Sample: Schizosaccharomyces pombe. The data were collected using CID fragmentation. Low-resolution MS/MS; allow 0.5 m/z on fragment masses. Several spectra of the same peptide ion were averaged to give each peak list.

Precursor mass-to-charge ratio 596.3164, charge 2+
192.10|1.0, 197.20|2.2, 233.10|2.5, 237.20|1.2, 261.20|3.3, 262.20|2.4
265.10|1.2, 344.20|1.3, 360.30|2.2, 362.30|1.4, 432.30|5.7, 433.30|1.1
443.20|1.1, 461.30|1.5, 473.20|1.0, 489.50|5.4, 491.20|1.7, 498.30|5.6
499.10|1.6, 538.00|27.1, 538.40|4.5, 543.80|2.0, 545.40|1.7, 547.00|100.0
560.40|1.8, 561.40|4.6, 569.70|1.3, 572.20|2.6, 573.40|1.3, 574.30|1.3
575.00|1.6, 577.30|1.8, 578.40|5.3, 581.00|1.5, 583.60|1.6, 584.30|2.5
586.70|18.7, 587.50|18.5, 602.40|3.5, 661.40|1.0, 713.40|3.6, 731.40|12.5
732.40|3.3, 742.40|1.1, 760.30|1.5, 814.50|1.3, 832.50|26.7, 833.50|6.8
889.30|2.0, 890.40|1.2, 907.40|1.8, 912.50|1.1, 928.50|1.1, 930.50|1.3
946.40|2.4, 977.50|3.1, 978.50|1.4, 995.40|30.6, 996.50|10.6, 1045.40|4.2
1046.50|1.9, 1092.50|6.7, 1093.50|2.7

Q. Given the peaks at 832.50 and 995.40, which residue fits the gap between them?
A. Observed 162.90, residue mass 163.06, matched to tyrosine (Y).

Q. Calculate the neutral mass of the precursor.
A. The neutral mass is 1190.618 Da, from (m/z − 1.00728) × 2.

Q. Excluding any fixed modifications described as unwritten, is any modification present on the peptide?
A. Negative.

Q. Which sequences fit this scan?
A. VPYTEGLGLDK (99%)

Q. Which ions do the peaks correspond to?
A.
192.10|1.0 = unassigned, 197.20|2.2 = b2, 233.10|2.5 = unassigned, 237.20|1.2 = unassigned, 261.20|3.3 = unassigned, 262.20|2.4 = unassigned
265.10|1.2 = unassigned, 344.20|1.3 = unassigned, 360.30|2.2 = b3, 362.30|1.4 = unassigned, 432.30|5.7 = y4, 433.30|1.1 = unassigned
443.20|1.1 = unassigned, 461.30|1.5 = unassigned, 473.20|1.0 = unassigned, 489.50|5.4 = unassigned, 491.20|1.7 = unassigned, 498.30|5.6 = y9^2+
499.10|1.6 = unassigned, 538.00|27.1 = y10-H2O^2+, 538.40|4.5 = unassigned, 543.80|2.0 = unassigned, 545.40|1.7 = unassigned, 547.00|100.0 = y10^2+
560.40|1.8 = unassigned, 561.40|4.6 = unassigned, 569.70|1.3 = unassigned, 572.20|2.6 = b5-H2O, 573.40|1.3 = unassigned, 574.30|1.3 = unassigned
575.00|1.6 = unassigned, 577.30|1.8 = unassigned, 578.40|5.3 = unassigned, 581.00|1.5 = unassigned, 583.60|1.6 = unassigned, 584.30|2.5 = y6-H2O
586.70|18.7 = unassigned, 587.50|18.5 = unassigned, 602.40|3.5 = y6, 661.40|1.0 = unassigned, 713.40|3.6 = y7-H2O, 731.40|12.5 = y7
732.40|3.3 = unassigned, 742.40|1.1 = unassigned, 760.30|1.5 = unassigned, 814.50|1.3 = unassigned, 832.50|26.7 = y8, 833.50|6.8 = y8 M+1
889.30|2.0 = unassigned, 890.40|1.2 = unassigned, 907.40|1.8 = unassigned, 912.50|1.1 = unassigned, 928.50|1.1 = unassigned, 930.50|1.3 = unassigned
946.40|2.4 = unassigned, 977.50|3.1 = y9-H2O, 978.50|1.4 = unassigned, 995.40|30.6 = y9, 996.50|10.6 = y9 M+1, 1045.40|4.2 = b10
1046.50|1.9 = b10 M+1, 1092.50|6.7 = y10, 1093.50|2.7 = y10 M+1

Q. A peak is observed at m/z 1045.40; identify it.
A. You are looking at b10 at m/z 1045.40, which corresponds to the first 10 residues (VPYTEGLGLD), charge 1+.

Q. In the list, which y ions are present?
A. y4, y6, y7, y8, y9 and y10.

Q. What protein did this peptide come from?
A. Dihydrolipoyl dehydrogenase, mitochondrial (dld1, O00087), residues 318 to 328.